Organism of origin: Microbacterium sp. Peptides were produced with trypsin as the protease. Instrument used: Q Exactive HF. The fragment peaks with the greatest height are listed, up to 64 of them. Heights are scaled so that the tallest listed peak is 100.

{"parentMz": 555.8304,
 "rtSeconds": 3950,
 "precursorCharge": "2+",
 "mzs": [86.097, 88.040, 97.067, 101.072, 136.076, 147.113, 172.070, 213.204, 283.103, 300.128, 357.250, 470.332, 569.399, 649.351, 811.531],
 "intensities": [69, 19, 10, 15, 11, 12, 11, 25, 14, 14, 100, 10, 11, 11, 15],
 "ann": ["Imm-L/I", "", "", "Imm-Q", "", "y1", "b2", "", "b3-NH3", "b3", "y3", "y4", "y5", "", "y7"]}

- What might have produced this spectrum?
  NGQEIVIPLK [very strong]

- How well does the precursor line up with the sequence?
  +1.6 ppm, based on a calculated m/z of 555.8295.